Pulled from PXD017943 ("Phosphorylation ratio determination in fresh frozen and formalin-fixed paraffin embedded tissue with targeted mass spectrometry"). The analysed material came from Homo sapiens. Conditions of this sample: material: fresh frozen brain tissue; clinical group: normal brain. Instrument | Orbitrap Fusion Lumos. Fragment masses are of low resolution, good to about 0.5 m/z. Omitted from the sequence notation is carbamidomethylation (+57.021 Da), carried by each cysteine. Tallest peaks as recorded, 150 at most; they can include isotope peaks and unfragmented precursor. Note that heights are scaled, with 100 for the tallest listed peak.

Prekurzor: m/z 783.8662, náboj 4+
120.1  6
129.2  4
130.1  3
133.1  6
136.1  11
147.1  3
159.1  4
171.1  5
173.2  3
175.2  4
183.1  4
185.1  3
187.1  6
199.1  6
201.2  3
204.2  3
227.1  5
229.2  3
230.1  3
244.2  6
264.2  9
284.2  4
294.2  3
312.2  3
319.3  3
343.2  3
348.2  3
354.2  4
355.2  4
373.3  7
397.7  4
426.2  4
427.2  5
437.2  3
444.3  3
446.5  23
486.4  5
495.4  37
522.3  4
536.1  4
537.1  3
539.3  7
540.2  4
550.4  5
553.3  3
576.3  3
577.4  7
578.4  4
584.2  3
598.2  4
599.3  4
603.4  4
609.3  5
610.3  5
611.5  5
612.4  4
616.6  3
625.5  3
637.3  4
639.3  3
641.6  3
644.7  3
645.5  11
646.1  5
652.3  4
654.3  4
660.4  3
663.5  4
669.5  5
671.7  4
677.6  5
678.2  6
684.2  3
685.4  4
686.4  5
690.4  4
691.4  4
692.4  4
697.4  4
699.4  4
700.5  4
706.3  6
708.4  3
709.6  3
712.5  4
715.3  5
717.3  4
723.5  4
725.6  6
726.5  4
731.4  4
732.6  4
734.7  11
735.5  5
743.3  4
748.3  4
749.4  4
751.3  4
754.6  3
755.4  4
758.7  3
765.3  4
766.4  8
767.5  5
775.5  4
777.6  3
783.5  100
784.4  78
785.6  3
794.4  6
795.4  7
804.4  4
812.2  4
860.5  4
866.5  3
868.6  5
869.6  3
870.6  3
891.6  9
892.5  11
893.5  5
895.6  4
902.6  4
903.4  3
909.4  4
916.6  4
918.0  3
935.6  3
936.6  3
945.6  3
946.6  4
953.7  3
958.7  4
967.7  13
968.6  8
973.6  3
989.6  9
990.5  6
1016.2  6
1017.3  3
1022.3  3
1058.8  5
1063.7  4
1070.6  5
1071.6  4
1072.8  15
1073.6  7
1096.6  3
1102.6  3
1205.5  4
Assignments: 175.2 y1 +R, 373.3 y3 +PT, 637.3 y5 +PS(+79.97), 708.4 y6 +A, 795.4 y7 +S, 892.5 y8 +P, 989.6 y9 +P, 495.4 y9(2+), 1102.6 y10 +L, 199.1 b2 +TP, 312.2 b3 +L, 427.2 b4 +D, 866.5 b16(2+), 967.7 b18(2+) +SD, 1016.2 b19(2+) +P, 1072.8 b20(2+) +L, 697.4 y7-H3PO4, 794.4 y8-H3PO4, 891.6 y9-H3PO4, 446.5 y9-H3PO4(2+), 171.1 a2, 120.1 F immonium, 893.5 y8 isotope, 990.5 y9 isotope
Interpretation: TPLDLFAHFGPEPGDHSDPLPPSAPS(+79.97)PTR
P(correct): 0.95
Modifications: phosphorylation on S26 | Error: -1.0 ppm | Protein's organism: Homo sapiens | Precursor neutral mass: 3131.436 Da | Residues whose order the peaks leave open: T1-P2, L5-H16, S17-D18, P25-S26, P27-T28